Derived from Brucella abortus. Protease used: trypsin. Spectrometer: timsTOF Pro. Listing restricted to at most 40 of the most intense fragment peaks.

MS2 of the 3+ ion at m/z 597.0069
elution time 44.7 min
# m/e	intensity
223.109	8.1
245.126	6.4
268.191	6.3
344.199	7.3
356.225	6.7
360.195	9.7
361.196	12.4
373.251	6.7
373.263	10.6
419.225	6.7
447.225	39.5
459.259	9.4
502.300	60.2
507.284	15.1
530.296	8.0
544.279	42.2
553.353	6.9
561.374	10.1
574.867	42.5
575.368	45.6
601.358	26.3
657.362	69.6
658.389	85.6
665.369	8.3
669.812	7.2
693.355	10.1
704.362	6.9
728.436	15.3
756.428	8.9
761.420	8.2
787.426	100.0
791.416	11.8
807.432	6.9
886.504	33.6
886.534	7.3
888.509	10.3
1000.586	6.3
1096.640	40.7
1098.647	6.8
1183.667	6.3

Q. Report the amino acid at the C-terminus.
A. Arginine, written R.

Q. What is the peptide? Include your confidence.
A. {"VFPVYSPIVEGVEVVR": "90%"}

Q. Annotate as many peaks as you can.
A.
373.251,y3 +VVR
502.300,y4 +E
601.358,y5 +V
658.389,y6 +G
787.426,y7 +E
886.504,y8 +V
1096.640,y10 +PI
1183.667,y11 +S
344.199,b3 +VFP
693.355,b6 +VYS
356.225,y3-NH3
665.369,y12-NH3++
447.225,internal PVYS
544.279,internal PVYSP
657.362,internal PVYSPI

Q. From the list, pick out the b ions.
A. b3 and b6.

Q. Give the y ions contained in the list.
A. y3, y4, y5, y6, y7, y8, y10 and y11.